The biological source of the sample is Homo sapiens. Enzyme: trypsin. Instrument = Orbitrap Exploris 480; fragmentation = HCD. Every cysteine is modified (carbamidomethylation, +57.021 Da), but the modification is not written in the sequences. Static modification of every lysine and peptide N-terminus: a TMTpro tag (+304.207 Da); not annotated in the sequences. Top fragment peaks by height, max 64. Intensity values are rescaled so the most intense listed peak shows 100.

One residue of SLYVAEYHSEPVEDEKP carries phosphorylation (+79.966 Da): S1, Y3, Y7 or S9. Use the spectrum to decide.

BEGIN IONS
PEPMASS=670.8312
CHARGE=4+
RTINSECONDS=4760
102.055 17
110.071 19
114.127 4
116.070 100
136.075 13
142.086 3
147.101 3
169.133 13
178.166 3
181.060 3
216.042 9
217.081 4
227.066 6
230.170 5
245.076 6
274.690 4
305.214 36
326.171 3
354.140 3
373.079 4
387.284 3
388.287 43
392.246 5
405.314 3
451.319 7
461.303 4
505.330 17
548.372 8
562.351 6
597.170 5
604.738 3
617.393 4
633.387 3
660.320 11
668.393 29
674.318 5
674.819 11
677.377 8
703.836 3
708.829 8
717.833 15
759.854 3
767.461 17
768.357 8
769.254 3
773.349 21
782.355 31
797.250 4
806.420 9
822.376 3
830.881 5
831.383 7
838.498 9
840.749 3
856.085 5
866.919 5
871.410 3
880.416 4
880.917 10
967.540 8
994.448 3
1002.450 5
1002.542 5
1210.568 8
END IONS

Y7 carries the modification: SLYVAEY[Phospho]HSEPVEDEKP. Placement on Y7 fits b8++ at 674.318 and b7 at 1210.568; placement on S9 does not. Modification at Y7 explains b3 at 668.393, b4 at 767.461 and b5 at 838.498; modification at Y3 does not. On the basis of b2 at 505.330, b3 at 668.393 and b4 at 767.461, the site that fits is Y7, not S1.

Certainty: confident, 99%
Assignments: 102.06 (imm(E)); 110.07 (imm(H)); 116.07 (y1); 136.08 (imm(Y)); 216.04 (imm(Y(ph))); 217.08 (int. SE); 227.07 (int. ED-H2O); 245.08 (int. ED); 274.69 (y2++); 305.21 (tag ion); 326.17 (int. EPV); 354.14 (int. HSE); 373.08 (int. EY[Phospho]); 392.25 (b1); 505.33 (b2); 548.37 (y2); 562.35 (int. EK); 597.17 (int. EY[Phospho]HS); 668.39 (b3); 674.32 (b8++); 677.38 (int. DEK); 708.83 (b9-H2O++); 717.83 (b9++); 767.46 (b4); 773.35 (b10-H2O++); 782.36 (b10++); 806.42 (int. EDEK); 830.88 (b11++); 831.38 (b11++ 13C); 838.50 (b5); 871.41 (b12-H2O++); 880.42 (b12++); 967.54 (b6); 1002.45 (b14++); 1002.54 (y6-H2O); 1210.57 (b7)